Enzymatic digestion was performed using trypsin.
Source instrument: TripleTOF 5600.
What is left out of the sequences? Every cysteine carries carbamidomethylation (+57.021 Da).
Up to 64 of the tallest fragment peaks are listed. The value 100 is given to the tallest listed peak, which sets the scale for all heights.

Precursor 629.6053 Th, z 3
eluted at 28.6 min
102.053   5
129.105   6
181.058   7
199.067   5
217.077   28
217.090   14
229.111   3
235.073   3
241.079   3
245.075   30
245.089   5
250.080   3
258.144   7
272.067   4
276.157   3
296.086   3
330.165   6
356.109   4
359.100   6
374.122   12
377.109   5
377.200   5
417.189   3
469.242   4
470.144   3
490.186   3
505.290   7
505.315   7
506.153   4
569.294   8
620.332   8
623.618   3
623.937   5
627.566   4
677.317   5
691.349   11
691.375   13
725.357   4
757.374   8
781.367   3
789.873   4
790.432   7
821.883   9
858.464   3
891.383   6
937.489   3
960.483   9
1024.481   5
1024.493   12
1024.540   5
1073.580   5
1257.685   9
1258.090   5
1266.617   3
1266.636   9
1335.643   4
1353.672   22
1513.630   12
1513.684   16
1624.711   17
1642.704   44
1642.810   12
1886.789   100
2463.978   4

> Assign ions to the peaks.
276.157 → y2+ +EK
377.200 → y3+ +T
505.290 → y4+ +K
620.332 → y5+ +D
691.375 → y6+ +A
790.432 → y7+ +V
469.242 → y8++ +M[+15.9949]
1024.493 → y9+ +S
569.294 → y10++ +L
1266.617 → y11+ +E
1353.672 → y12+ +S
1513.684 → y13+ +C
1642.704 → y14+ +E
821.883 → y14++
245.075 → b2+ +DE
374.122 → b3+ +E
258.144 → y2-H2O+
1073.580 → y10-CH4SO+
1335.643 → y12-H2O+
1624.711 → y14-H2O+
789.873 → y14-CH4SO++
356.109 → b3-H2O+
623.937 → precursor-NH3+++
1886.789 → precursor+
235.073 → int SM[+15.9949]
330.165 → int SEL
506.153 → int EECS

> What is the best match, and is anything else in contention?
DEECSELSM[+15.9949]VADKTEK
Match probability: 99%

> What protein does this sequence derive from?
Major urinary protein 11 (Mup11, P04938), residues 80 to 95; it is shared, with other genes numbering 16.

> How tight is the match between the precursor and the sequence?
m/z calculated: 629.6047. Resulting error: +1.0 ppm.